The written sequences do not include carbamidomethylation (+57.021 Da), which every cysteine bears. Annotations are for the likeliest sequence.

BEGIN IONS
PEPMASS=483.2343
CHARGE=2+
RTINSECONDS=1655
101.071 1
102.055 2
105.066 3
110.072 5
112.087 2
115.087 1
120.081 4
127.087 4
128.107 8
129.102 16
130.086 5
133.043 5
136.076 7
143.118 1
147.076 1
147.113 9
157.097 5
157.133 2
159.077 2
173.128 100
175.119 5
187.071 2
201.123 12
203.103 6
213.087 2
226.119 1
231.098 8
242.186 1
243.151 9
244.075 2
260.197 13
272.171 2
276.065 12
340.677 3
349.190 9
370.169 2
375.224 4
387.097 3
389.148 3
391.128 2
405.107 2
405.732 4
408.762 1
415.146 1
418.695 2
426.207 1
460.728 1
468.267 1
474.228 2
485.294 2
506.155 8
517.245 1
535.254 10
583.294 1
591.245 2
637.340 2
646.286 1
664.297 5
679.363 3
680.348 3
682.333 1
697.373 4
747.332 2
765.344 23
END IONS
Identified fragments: 147.113 y1 +K | 260.197 y2 +L | 375.224 y3 +D | 535.254 y4 +C | 664.297 y5 +E | 765.344 y6 +T | 201.123 b2 +SI | 591.245 b5 +TEC | 129.102 y1-H2O | 130.086 y1-NH3 | 242.186 y2-H2O | 517.245 y4-H2O | 646.286 y5-H2O | 747.332 y6-H2O | 173.128 a2 | 474.228 precursor-H2O 2+ | 203.103 int. TE-CO | 213.087 int. TE-H2O | 231.098 int. TE | 276.065 int. CD | 387.097 int. ECD-H2O | 389.148 int. CDL | 391.128 int. TEC | 405.107 int. ECD | 506.155 int. TECD | 102.055 imm E | 133.043 imm C(cam)
First choice: SITECDLK
Probability: 0.99
Mods: only the fixed ones; Calculated mass: 964.4535 Da; Explained intensity: 70%; Protein: FHA domain containing protein (Synpcc7942_0565, Q31QS2); Residues: 168-175; Protein's organism: Synechococcus elongatus; Observed mass: 964.454 Da; Order not fixed by the main ion series: S1-I2

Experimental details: Sample source (organism): Synechococcus elongatus PCC 7942 = FACHB-805. Conditions of this sample: strain: PCC 7942; material: isolated thylakoid membranes; genotype: wild type; medium: BG11; treatment: growth light (40 µmol photons m-2 s-1); time: 14 days. Proteolytic enzyme: trypsin. Data were collected on Q Exactive.